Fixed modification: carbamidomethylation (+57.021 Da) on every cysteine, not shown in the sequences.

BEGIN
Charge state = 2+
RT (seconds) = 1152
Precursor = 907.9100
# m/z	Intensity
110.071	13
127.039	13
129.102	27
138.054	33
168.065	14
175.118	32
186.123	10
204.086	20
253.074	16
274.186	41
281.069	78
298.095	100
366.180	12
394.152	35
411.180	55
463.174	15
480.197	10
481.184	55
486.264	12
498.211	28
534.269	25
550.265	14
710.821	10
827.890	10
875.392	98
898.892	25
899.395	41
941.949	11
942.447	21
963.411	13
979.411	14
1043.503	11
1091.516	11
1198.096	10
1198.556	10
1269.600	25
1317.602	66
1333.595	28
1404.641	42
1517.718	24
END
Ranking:
  CHLSPEKNAEDMEVR, 99%
PTMs: only the fixed ones
Mass error: -1.8 ppm
Share of listed intensity explained: 45%
Observed mass: 1813.805 Da
Residues the ladder does not order: P5-E6, N8-D11, M12-E13
Peak annotations: 175.118 y1 | 274.186 y2 | 534.269 y4 | 963.411 y8 | 1091.516 y9 | 1317.602 y11 | 1404.641 y12 | 1517.718 y13 | 827.890 y14 2+ | 298.095 b2 | 411.180 b3 | 498.211 b4 | 480.197 b4-H2O | 899.395 precursor-NH3 2+ | 110.071 imm(H)

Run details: The sample analysed here came from Homo sapiens. Recorded for this sample: material: urine; clinical group: healthy; extract: protein fraction (ultrafiltration retentate, digested); fraction: fraction 7-9; method: LC-MS/MS, Q Exactive. Precursors were fragmented using HCD.